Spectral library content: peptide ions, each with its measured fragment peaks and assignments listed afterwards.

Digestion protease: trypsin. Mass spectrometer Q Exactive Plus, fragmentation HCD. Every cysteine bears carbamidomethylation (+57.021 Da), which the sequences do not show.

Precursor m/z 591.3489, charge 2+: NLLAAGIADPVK
{84.044, 7}, {84.081, 16} <imm(K-NH3)>
{86.096, 100} <imm(L/I)>, {88.039, 7} <imm(D)>
{101.071, 6}, {102.055, 6}
{110.071, 4}, {120.080, 33}
{129.101, 23} <y_1-H2O>, {130.085, 8} <y_1-NH3>
{133.060, 7}, {136.075, 20}
{143.117, 7} <internal-GI-CO>, {147.112, 18} <y_1>
{155.117, 6}, {157.133, 6} <internal-LA-CO>
{158.091, 4}, {159.075, 4}
{159.091, 4}, {169.132, 6} <internal-PV-CO>
{171.112, 6} <internal-GI>, {173.127, 9}
{175.118, 11}, {183.112, 9}
{183.148, 5}, {185.127, 8} <internal-LA>
{186.086, 4}, {187.106, 9}
{187.142, 4}, {197.127, 9} <internal-PV>
{199.106, 4}, {199.179, 6}
{200.138, 43} <a_2>, {201.122, 9}
{211.142, 4}, {215.137, 10}
{228.133, 21} <b_2>, {229.117, 4}
{229.154, 4} <y_2-NH3>, {243.132, 4}
{244.163, 7}, {272.133, 4}
{276.132, 15}, {282.179, 4}
{284.123, 4} <internal-ADP>, {285.155, 9}
{294.145, 4}, {300.081, 4}
{313.186, 4} <internal-LAAG>, {341.216, 16} <b_3>
{343.232, 26} <y_3>, {347.169, 16}
{391.087, 4}, {458.257, 4} <y_4>
{529.297, 5} <y_5>, {674.339, 4}
{690.381, 4}, {691.382, 6}
{699.398, 12} <y_7>, {770.438, 13} <y_8>
{799.502, 6}, {841.472, 21} <y_9>
{898.567, 8}, {954.564, 13} <y_10>
Est. probability: 0.99

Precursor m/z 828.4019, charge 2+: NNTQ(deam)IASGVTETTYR
{120.080, 6}, {120.503, 6}
{129.102, 18}, {136.075, 19} <imm(Y)>
{147.113, 11}, {175.118, 25} <y_1>
{184.071, 6}, {185.165, 10}
{187.107, 6}, {212.066, 12} <b_2-NH3>
{213.086, 6} <internal-TQ(deam)-H2O>, {213.159, 9}
{216.097, 5} <internal-NT>, {217.081, 7}
{228.134, 5}, {229.093, 40} <b_2>
{231.096, 9} <internal-TQ(deam)>, {235.143, 16}
{244.128, 18} <internal-SGV>, {260.196, 7}
{263.138, 6}, {285.155, 7}
{295.103, 6}, {301.151, 9}
{312.129, 18} <b_3-H2O>, {313.112, 11} <b_3-NH3>
{326.170, 6}, {330.140, 11} <b_3>
{356.191, 6}, {359.265, 9}
{403.145, 7}, {405.176, 5}
{424.142, 10}, {424.258, 6}
{430.300, 10}, {439.101, 7}
{441.169, 19} <b_4-H2O>, {441.282, 7}
{442.161, 7}, {455.261, 9}
{457.112, 7}, {459.181, 19} <b_4>
{469.275, 18}, {484.240, 6}
{540.280, 11} <y_4>, {540.347, 8}
{568.342, 19}, {586.393, 7}
{669.318, 6} <y_5>, {770.365, 24} <y_6>
{784.445, 6}, {800.369, 9}
{810.408, 11}, {813.369, 22}
{869.431, 7} <y_7>, {877.369, 22}
{882.432, 7}, {926.453, 39} <y_8>
{1013.486, 57} <y_9>, {1084.523, 100} <y_10>
{1197.609, 45} <y_11>, {1240.544, 6}
{1326.651, 21} <y_12>, {1427.693, 10} <y_13>
Est. probability: 0.99

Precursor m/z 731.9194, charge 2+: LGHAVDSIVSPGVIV
{101.071, 11}, {102.055, 17}
{110.071, 14} <imm(H)>, {115.086, 12}
{120.080, 100}, {129.102, 64}
{130.086, 21}, {136.075, 69}
{141.101, 11}, {143.117, 20} <a_2>
{147.112, 37}, {155.080, 24}
{157.133, 16}, {159.076, 11}
{159.091, 21}, {169.096, 15}
{169.132, 13}, {171.112, 17} <b_2>
{173.091, 10}, {173.127, 18}
{175.118, 37}, {183.112, 15}
{183.148, 15}, {185.091, 11}
{185.128, 13}, {185.164, 17}
{187.107, 27}, {187.143, 15}
{197.127, 19}, {199.179, 22}
{200.138, 12}, {201.122, 41}
{211.143, 14}, {213.158, 15} <y_2-H2O>
{215.138, 30}, {226.153, 20}
{227.174, 13}, {228.133, 20}
{229.116, 22}, {229.153, 13}
{231.169, 24} <y_2>, {242.112, 13}
{243.132, 16}, {244.091, 10}
{244.163, 11}, {254.148, 34}
{260.195, 12}, {263.135, 10}
{277.117, 10}, {298.139, 10}
{300.153, 13}, {341.181, 13}
{367.233, 15}, {484.312, 15} <y_5>
{616.329, 10}, {680.333, 11} <b_7>
{703.415, 12}, {775.408, 14} <b_8-H2O>
{793.418, 21} <b_8>, {892.485, 23} <b_9>
{961.508, 15} <b_10-H2O>, {979.510, 25} <b_10>
{980.531, 14}, {1133.594, 10} <b_12>
Est. probability: 0.99